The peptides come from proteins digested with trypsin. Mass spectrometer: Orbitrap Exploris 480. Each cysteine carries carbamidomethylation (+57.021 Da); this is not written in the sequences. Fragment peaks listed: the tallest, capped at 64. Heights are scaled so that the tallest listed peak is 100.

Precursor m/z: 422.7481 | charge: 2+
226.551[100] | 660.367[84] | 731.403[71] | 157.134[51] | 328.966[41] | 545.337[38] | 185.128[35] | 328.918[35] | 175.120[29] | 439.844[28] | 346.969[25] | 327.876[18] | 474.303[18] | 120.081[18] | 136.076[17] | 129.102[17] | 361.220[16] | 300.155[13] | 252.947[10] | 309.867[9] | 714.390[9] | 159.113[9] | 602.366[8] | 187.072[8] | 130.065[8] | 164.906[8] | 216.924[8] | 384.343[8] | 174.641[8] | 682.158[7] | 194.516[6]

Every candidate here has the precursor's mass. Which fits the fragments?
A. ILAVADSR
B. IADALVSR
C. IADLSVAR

B (IADALVSR). The b and y ion matches total 2 for A, 8 for B and 6 for C.

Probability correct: 0.99
Peaks accounted for:
| m/z | ion |
|---|---|
| 157.134 | a2 |
| 175.120 | y1 |
| 185.128 | b2 |
| 187.072 | internal AD |
| 300.155 | b3 |
| 361.220 | y3 |
| 474.303 | y4 |
| 545.337 | y5 |
| 660.367 | y6 |
| 731.403 | y7 |